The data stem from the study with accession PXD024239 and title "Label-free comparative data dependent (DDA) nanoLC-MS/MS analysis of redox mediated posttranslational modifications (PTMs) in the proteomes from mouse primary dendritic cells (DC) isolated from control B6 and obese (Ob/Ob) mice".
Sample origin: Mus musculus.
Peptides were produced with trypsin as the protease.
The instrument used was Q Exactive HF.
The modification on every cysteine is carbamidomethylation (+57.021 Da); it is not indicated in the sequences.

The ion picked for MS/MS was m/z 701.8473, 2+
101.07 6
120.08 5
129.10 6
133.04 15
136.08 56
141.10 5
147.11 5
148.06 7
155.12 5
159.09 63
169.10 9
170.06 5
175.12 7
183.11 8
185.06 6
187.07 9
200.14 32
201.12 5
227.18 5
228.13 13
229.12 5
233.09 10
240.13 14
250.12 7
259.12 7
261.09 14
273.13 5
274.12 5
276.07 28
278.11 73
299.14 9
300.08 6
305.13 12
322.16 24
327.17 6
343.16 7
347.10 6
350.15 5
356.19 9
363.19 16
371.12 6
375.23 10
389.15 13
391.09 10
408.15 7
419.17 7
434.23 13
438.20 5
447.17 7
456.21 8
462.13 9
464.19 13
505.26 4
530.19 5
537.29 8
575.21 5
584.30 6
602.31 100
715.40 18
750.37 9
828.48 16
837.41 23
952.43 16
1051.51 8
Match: ADCDILIPAASEK (confidence 0.99)
Modified residues: only the fixed ones | Formula: C59H99N15O22S | Calculated mass: 1401.6810 Da | Explained intensity: 32% | Backbone bonds with an ion: 10 of 12 | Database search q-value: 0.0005 | Organism: Mus musculus | Residues the ladder does not order: A1-D2, S11-E12
Assignments:
101.07 6 ?
120.08 5 ?
129.10 6 y_1-H2O
133.04 15 Imm-C(cam)
136.08 56 ?
141.10 5 ?
147.11 5 y_1
148.06 7 ?
155.12 5 ?
159.09 63 ?
169.10 9 ?
170.06 5 ?
175.12 7 ?
183.11 8 ?
185.06 6 ?
187.07 9 b_2
200.14 32 ?
201.12 5 ?
227.18 5 ?
228.13 13 ?
229.12 5 ?
233.09 10 ?
240.13 14 internal-PAA
250.12 7 ?
259.12 7 ?
261.09 14 ?
273.13 5 ?
274.12 5 ?
276.07 28 ?
278.11 73 ?
299.14 9 ?
300.08 6 ?
305.13 12 ?
322.16 24 ?
327.17 6 internal-PAAS
343.16 7 ?
347.10 6 b_3
350.15 5 ?
356.19 9 ?
363.19 16 y_3
371.12 6 ?
375.23 10 ?
389.15 13 internal-CDI
391.09 10 internal-DCD
408.15 7 ?
419.17 7 ?
434.23 13 y_4
438.20 5 ?
447.17 7 ?
456.21 8 internal-PAASE
462.13 9 b_4
464.19 13 ?
505.26 4 y_5
530.19 5 ?
537.29 8 ?
575.21 5 b_5
584.30 6 y_6-H2O
602.31 100 y_6
715.40 18 y_7
750.37 9 ?
828.48 16 y_8
837.41 23 ?
952.43 16 ?
1051.51 8 ?